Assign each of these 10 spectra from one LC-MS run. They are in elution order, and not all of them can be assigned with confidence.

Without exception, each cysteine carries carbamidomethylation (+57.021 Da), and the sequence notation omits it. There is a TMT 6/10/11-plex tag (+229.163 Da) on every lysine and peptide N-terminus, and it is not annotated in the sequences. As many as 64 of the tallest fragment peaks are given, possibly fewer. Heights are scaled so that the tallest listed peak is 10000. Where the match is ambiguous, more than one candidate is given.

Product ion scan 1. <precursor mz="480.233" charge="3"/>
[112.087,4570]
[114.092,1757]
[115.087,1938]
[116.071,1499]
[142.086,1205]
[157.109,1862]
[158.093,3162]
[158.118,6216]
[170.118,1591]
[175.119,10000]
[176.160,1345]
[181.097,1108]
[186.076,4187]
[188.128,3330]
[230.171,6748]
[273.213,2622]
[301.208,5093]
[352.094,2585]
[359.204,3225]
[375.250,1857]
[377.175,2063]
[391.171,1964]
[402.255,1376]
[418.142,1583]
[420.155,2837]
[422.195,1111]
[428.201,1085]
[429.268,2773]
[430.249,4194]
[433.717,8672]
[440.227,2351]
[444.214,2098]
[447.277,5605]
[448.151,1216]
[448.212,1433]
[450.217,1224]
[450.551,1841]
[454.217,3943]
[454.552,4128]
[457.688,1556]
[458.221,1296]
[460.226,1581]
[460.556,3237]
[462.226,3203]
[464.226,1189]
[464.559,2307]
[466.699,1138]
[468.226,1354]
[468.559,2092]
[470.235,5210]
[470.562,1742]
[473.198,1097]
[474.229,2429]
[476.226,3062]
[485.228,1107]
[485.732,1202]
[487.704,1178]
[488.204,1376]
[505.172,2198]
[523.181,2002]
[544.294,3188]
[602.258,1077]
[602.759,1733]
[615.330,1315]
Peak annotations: y1 175.119, whole tag 230.171, b1 301.208, Imm-R-NH3 112.087, b2 430.249, y3 359.204, b3 544.294, y1-NH3 158.093, a1 273.213, E[+37.9559]PS internal 352.094, precursor-H2O³⁺ 474.229, y1-H2O 157.109, a2 402.255, b4 615.330
Possible sequences:
1) AENAAGIGEPSR and a potassium ion in place of a proton (+37.956 Da), position not fixed by the fragments [0.90]

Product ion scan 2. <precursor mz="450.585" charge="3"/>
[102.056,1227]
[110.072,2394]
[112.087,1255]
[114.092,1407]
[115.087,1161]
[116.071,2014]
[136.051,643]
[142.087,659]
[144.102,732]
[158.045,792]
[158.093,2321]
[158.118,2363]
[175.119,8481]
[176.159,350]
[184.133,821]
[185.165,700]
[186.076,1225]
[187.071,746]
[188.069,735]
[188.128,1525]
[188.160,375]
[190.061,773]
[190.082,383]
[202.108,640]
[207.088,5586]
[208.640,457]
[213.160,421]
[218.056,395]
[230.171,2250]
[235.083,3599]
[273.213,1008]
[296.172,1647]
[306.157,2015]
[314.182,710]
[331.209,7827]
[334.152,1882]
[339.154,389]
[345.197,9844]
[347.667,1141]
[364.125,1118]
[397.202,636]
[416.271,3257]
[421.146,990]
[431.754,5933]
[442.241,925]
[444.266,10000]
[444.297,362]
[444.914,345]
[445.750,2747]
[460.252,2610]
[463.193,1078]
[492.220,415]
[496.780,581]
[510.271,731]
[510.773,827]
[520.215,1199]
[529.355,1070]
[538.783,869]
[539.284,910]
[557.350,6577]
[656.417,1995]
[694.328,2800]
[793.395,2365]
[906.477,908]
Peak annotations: b2 444.266, b1 345.197, y1 175.119, y3 331.209, b3 557.350, D[-18.0106]H-CO internal 207.088, D[-18.0106]H internal 235.083, a2 416.271, y6 694.328, b6²⁺ 445.750, y4 460.252, Imm-H 110.072, y7 793.395, y1-NH3 158.093, whole tag 230.171, b4 656.417, VD[-18.0106]H internal 334.152, Imm-R-NH3 112.087, Imm-E 102.056, y6²⁺ 347.667, D[-18.0106]HE internal 364.125, VD[-18.0106]HE internal 463.193, a3 529.355, D[-18.0106]HEG internal 421.146, y4-H2O 442.241, b8²⁺ isotope 539.284, y8 906.477, b8²⁺ 538.783, b7²⁺ isotope 510.773, EG internal 187.071, b7²⁺ 510.271, y3-NH3 314.182, VL-CO internal 185.165, y7²⁺ 397.202, VL internal 213.160, y6-NH3²⁺ 339.154, precursor-NH3³⁺ 444.914
Possible sequences:
1) DVLVD[-18.0106]HEGVR [0.90]
Explained intensity: 75%
Bonds covered: 8 of 9
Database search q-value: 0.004

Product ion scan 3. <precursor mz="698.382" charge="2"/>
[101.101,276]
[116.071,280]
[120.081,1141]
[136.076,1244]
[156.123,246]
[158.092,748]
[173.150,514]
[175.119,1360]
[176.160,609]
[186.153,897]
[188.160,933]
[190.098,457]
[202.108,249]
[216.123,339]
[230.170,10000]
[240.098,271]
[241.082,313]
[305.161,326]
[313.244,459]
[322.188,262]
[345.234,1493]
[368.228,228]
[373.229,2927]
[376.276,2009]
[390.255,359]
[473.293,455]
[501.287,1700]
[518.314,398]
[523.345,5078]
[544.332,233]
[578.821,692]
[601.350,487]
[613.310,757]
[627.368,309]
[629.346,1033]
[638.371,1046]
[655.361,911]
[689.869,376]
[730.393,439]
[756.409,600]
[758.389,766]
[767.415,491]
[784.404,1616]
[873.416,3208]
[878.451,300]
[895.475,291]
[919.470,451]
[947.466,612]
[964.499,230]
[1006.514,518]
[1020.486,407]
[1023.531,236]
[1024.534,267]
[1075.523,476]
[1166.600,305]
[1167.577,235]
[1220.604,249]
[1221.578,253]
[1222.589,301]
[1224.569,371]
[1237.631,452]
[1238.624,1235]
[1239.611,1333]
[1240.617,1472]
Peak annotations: whole tag 230.170, y2 523.345, b5 873.416, b1 373.229, y1 376.276, b2 501.287, a1 345.234, Imm-F 120.081, y3 638.371, b3 629.346, b4 758.389, y4 767.415, a3 601.350, a2 473.293, a4 730.393, b6 1020.486, precursor-NH3²⁺ 689.869, y5-NH3 878.451, y5 895.475, y6 isotope 1024.534, y6 1023.531
Possible sequences:
1) E[+14.0157]QQEDFK [0.90]
Explained intensity: 58%
Bonds covered: 6 of 6
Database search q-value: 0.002

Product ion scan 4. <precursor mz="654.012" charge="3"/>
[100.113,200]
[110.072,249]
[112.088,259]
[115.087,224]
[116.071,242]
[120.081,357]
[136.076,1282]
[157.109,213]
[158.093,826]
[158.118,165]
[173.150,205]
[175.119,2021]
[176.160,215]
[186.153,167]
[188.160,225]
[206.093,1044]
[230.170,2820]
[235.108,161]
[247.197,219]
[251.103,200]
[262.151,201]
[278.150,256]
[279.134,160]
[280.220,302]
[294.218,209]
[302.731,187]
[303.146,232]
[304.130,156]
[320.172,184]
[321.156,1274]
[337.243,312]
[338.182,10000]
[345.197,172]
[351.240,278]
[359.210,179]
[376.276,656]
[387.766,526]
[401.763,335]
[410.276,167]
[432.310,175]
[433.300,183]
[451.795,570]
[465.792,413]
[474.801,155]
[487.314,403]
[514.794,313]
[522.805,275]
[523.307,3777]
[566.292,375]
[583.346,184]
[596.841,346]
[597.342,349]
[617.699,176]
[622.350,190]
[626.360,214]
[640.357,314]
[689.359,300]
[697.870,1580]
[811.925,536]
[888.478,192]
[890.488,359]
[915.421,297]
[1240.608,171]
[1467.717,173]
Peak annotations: y2 338.182, b5²⁺ 523.307, whole tag 230.170, y1 175.119, b8²⁺ 697.870, Imm-Y 136.076, y2-NH3 321.156, y1-NH3 158.093, b10²⁺ 811.925, b4²⁺ 465.792, y4 566.292, Imm-F 120.081, b6²⁺ isotope 597.342, b6²⁺ 596.841, b3²⁺ 401.763, b7²⁺ 640.357, b5-NH3²⁺ 514.794, b8-NH3²⁺ 689.359, y7 915.421, b2²⁺ 351.240, Imm-R-NH3 112.088, y1-H2O 157.109, b1²⁺ 294.218, y2-H2O 320.172, FS internal 235.108
Possible sequences:
1) KNTQDFSDIN[+0.9840]YR [0.99]
Explained intensity: 74%
Bonds covered: 10 of 11
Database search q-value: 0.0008

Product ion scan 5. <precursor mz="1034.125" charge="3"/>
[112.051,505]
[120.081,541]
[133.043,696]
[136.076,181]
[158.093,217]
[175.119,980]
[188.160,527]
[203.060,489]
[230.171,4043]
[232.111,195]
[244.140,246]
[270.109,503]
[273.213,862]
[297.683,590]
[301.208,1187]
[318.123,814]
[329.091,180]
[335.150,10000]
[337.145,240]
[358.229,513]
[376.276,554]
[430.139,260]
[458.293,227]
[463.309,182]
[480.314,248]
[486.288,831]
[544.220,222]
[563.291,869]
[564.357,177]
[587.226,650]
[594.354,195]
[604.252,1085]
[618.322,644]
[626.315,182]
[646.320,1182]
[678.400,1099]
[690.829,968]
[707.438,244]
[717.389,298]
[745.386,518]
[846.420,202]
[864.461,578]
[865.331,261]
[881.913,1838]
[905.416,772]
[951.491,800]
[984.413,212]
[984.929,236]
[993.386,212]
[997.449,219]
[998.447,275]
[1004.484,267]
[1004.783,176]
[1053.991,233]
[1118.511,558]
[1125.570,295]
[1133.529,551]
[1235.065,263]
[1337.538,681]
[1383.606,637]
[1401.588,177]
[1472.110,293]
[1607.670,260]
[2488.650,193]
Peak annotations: y2 335.150, whole tag 230.171, b14²⁺ 881.913, b1 301.208, b4 646.320, y5 604.252, y1 175.119, a1 273.213, b3 486.288, y2-NH3 318.123, b6 905.416, Imm-C(cam) 133.043, y11 1337.538, y5-NH3 587.226, a4 618.322, b8 1133.529, Imm-F 120.081, b5 745.386, b2 358.229, GPD internal 270.109, a5 717.389, b7 1004.484, y7 865.331, GPDC internal 430.139, b17²⁺ 1053.991, a3 458.293, b16²⁺ 997.449, y1-NH3 158.093, y8 993.386
Possible sequences:
1) AGQCVCVEGFRGPDCAIQTCPGDCR isolated at M+1 [0.99]
Explained intensity: 70%
Bonds covered: 15 of 24
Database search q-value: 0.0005

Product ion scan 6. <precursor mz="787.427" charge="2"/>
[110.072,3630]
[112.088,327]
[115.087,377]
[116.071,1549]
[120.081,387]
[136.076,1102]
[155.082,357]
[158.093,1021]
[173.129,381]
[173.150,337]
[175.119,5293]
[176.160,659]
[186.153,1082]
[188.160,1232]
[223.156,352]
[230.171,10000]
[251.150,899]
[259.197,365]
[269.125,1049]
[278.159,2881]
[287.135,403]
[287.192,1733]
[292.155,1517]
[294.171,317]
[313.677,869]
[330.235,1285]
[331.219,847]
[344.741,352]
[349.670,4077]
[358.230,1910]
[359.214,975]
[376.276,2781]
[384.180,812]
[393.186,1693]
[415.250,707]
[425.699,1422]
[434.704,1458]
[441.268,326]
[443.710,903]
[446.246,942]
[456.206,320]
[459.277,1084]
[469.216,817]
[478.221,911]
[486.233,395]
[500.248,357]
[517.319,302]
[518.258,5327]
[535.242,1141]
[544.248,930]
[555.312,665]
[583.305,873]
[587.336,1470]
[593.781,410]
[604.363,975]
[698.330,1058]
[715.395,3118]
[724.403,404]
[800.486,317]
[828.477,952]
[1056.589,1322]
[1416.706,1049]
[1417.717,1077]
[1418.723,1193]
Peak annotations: whole tag 230.171, y4 518.258, y1 175.119, b5 715.395, b2 358.230, b1 287.192, b4 587.336, b8 1056.589, a2 330.235, b3 459.277, y1-NH3 158.093, b6 828.477, y2-NH3 287.135, a1 259.197, y4-H2O 500.248, Imm-R-NH3 112.088, b3-H2O 441.268, a6 800.486
Possible sequences:
1) GATQQILDE[+14.0157]AER [0.80]
2) GATQQILDEAE[+14.0157]R [0.10]
These differ only in where the modification sits.

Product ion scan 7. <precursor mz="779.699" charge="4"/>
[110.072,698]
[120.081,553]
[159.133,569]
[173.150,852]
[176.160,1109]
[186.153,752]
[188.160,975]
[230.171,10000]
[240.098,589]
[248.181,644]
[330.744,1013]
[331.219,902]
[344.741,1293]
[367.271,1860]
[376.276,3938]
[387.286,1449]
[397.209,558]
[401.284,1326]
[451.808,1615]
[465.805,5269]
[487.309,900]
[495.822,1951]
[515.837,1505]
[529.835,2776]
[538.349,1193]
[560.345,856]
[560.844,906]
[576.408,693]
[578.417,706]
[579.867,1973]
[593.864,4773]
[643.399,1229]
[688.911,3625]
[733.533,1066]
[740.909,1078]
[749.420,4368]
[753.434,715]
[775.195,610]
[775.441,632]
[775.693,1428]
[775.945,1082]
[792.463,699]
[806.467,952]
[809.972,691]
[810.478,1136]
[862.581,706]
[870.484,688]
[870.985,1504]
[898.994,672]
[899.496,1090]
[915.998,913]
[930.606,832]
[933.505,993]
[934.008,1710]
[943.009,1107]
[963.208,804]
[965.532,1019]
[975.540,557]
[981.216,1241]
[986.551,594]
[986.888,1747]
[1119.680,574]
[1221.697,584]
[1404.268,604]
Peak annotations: whole tag 230.171, b4²⁺ 465.805, b6²⁺ 593.864, b9²⁺ 749.420, y1 376.276, y8²⁺ 688.911, b5²⁺ 529.835, y4²⁺ 495.822, y2²⁺ 367.271, b13-H2O²⁺ isotope 934.008, precursor-NH3⁴⁺ isotope 775.693, b3²⁺ 401.284, b2²⁺ 344.741, b7²⁺ 643.399, y10²⁺ isotope 810.478, b12²⁺ isotope 899.496, precursor-NH3⁴⁺ 2nd isotope 775.945, b9-NH3²⁺ 740.909, y2 733.533, y13²⁺ 965.532, b13-H2O²⁺ 933.505, y12²⁺ 915.998, y5²⁺ isotope 560.844, b1 331.219, y4-NH3²⁺ 487.309, y5²⁺ 560.345, b4 930.606, y9²⁺ 753.434, y3 862.581, y10²⁺ 809.972, b11²⁺ 870.484, b12²⁺ 898.994, precursor-NH3⁴⁺ 775.441, precursor-H2O⁴⁺ 775.195, y5 1119.680
Possible sequences:
1) TKLEQQVD[-18.0106]DLEGSLEQEKK [0.45]
2) TKLEQQVDD[-18.0106]LEGSLEQEKK [0.45]
These differ only in where the modification sits.

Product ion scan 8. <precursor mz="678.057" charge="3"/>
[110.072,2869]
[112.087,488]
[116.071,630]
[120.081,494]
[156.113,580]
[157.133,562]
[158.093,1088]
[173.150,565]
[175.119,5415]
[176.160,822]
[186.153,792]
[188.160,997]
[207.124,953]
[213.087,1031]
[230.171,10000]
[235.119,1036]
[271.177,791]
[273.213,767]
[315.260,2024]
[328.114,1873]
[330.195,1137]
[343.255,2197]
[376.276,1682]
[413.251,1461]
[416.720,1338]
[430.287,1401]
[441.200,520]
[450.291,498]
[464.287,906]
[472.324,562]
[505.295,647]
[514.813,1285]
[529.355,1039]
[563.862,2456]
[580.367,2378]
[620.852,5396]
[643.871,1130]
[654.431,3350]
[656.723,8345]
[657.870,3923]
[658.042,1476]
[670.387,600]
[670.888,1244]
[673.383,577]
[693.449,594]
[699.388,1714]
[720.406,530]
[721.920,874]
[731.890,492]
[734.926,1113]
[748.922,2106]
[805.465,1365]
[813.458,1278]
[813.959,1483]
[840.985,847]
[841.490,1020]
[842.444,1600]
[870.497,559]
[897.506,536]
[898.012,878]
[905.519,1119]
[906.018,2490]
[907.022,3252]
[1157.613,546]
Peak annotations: whole tag 230.171, precursor-CH4SO³⁺ 656.723, y1 175.119, b8²⁺ 657.870, y6-CH4SO 654.431, b1 343.255, a1 315.260, b6 842.444, b2 430.287, y1-NH3 158.093, b3 529.355, y2-NH3 271.177, y4 472.324, Imm-R-NH3 112.087
Possible sequences:
1) LSVTD[-18.0106]DKDM[+15.9949]VLALR [0.40]
2) LSVTDD[-18.0106]KDM[+15.9949]VLALR [0.40]
3) LSVT[-18.0106]DDKDM[+15.9949]VLALR [0.05]
These differ only in where the modification sits.

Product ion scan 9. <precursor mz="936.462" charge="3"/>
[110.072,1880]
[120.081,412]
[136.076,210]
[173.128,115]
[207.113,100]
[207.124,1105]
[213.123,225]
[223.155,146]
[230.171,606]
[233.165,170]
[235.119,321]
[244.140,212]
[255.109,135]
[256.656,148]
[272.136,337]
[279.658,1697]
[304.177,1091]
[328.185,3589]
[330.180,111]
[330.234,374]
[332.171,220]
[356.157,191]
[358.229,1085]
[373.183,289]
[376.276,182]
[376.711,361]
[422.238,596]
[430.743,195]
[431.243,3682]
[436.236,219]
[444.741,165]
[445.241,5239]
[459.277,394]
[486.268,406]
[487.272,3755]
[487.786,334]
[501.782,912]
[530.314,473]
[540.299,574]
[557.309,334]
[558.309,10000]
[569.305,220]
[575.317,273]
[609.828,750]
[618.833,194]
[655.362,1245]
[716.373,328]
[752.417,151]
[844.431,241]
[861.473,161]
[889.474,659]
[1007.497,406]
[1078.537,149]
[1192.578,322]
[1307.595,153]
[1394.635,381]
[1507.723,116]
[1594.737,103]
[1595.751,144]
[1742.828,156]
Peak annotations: b3 558.309, b6²⁺ 445.241, b2 487.272, Imm-H 110.072, b4 655.362, PH-CO internal 207.124, b1 358.229, b7²⁺ 501.782, b9-H2O²⁺ 609.828, b6 889.474, whole tag 230.171, b3-H2O 540.299, a3 530.314, Imm-F 120.081, y8-CH4SO 1007.497, y4 486.268, a2 459.277, y12-CH4SO 1394.635, a1 330.234, y2 272.136, y6-CH4SO 716.373, y10-CH4SO 1192.578, PH internal 235.119, y3 373.183, b8²⁺ 575.317, y7-CH4SO 844.431, y5-CH4SO 569.305, PPH internal 332.171, b6-H2O²⁺ 436.236, Imm-Y 136.076, b9²⁺ 618.833, y3-NH3 356.157, a6 861.473, y11-CH4SO 1307.595, b5 752.417, y9-CH4SO 1078.537, y2-NH3 255.109, y13-CH4SO 1507.723
Possible sequences:
1) QEAPPHIFSISDNAYQFM[+15.9949]LTD[-18.0106]R [0.85]
Explained intensity: 72%
Bonds covered: 12 of 21
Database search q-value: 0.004

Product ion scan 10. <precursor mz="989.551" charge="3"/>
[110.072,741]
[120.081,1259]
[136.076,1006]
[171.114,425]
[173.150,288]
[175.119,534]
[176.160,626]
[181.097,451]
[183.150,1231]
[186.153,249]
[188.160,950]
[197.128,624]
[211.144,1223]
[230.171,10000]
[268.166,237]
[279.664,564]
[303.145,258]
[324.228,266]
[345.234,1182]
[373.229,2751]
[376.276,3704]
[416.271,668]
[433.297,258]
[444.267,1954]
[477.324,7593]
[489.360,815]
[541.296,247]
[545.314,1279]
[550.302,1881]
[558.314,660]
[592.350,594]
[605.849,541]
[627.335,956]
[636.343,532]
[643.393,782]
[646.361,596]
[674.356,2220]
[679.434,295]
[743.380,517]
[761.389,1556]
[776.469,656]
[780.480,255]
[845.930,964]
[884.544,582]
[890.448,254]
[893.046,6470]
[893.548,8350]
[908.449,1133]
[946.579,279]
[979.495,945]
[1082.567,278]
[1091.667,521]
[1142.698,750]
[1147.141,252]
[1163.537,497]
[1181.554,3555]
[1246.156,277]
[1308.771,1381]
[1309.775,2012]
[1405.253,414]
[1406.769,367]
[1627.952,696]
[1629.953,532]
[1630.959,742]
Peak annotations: whole tag 230.171, y1 376.276, b8²⁺ 550.302, Imm-Y 136.076, b10-H2O²⁺ 627.335, y2 489.360, b3 558.314, b3²⁺ 279.664, b10²⁺ 636.343, y7 1091.667, y3 679.434, b8-NH3 1082.567, y4 780.480, b3-NH3 541.296
Possible sequences:
1) RGDEIALDATISGSPYPTITW[+3.9949]IK [0.40]

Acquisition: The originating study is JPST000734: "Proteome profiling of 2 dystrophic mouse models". The material is from Mus musculus. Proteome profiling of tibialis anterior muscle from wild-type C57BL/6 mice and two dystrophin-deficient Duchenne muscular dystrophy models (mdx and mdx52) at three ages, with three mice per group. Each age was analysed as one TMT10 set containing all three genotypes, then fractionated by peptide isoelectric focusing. Sample details: strain: C57BL/6 background; material: tibialis anterior muscle; health: mixed: healthy and Duchenne muscular dystrophy models; time: 80 weeks of age; multiplexed genotypes: wild type, mdx, mdx52 (3 mice each); fraction: IEF fraction 45. Protein cleavage by trypsin. Instrument: Q Exactive, HCD.